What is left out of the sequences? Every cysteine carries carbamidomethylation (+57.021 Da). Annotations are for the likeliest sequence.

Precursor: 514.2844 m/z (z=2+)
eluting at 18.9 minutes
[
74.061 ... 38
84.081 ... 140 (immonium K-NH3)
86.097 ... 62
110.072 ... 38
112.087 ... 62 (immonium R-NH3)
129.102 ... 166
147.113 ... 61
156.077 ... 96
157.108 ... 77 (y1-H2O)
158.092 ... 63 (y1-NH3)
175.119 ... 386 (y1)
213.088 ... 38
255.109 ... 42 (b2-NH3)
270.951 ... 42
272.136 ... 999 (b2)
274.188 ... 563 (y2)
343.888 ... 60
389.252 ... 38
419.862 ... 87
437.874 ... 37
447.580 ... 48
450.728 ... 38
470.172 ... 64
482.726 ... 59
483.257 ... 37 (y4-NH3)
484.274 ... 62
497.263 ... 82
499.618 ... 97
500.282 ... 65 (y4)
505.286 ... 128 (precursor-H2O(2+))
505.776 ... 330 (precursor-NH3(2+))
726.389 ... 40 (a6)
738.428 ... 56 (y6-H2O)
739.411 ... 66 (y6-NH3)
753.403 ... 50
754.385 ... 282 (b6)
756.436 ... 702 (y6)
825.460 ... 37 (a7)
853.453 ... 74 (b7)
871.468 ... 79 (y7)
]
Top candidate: RN[+0.9840]QKPEVR (firm, 99%)
PTMs: deamidation on N2
Formula: C42H74N16O14
Theoretical neutral mass: 1026.5570 Da
Precursor mass error: -2.7 ppm
Intensity explained: 77%
Backbone bonds with an ion: 5 of 7
Organism: Homo sapiens
Neutral mass: 1026.554 Da

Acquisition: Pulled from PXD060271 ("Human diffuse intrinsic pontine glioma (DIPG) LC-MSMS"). Sample source (organism): Homo sapiens. The study examines how H3.3K27M oncohistones drive CREB5/ID1 expression to sustain stem-like states in diffuse intrinsic pontine glioma (DIPG) cells, and how CREB5 works with the chromatin remodeler BRG1. This dataset is an anti-Flag immunoprecipitation mass spectrometry experiment in DIPG cells, comparing a Flag-tagged bait with an empty vector control. The sample: material: cells; extract: anti-Flag immunoprecipitation. The protease here was trypsin. The instrument was Q Exactive HF, and the fragmentation method was HCD.